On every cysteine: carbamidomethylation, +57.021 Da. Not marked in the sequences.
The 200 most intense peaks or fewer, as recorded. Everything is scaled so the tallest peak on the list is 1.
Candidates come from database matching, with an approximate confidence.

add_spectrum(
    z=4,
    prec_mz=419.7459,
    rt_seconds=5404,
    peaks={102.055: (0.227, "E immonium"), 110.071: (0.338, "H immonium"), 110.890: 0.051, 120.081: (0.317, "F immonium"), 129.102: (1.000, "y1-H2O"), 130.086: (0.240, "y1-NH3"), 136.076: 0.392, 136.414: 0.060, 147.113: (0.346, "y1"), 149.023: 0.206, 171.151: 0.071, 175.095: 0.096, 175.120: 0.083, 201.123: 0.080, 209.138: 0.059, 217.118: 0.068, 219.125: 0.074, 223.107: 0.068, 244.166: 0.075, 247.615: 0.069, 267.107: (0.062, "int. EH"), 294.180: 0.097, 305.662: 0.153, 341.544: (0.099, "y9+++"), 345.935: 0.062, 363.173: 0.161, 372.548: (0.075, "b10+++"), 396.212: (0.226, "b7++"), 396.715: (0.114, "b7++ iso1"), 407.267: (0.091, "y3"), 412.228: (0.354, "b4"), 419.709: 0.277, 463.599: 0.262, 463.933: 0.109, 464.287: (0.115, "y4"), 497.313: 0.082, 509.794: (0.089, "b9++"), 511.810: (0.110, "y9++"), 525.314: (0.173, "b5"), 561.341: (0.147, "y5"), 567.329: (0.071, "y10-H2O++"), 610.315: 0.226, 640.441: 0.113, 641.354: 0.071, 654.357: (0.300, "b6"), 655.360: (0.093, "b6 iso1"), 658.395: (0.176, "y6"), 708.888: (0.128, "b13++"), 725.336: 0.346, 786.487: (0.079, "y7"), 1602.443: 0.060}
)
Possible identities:
- [Formyl]-RVAGIEHVKPPGFIK (80%)
- something else (20%)
Measured neutral mass: 1674.954 Da

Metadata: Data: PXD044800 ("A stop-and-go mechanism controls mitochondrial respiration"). The sample originates from Saccharomyces cerevisiae. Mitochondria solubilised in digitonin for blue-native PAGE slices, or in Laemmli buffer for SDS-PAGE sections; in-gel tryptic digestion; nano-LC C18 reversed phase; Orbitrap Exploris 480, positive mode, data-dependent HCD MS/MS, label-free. Peptides were generated by digestion with trypsin. What were the spectra measured on? Orbitrap Exploris 480.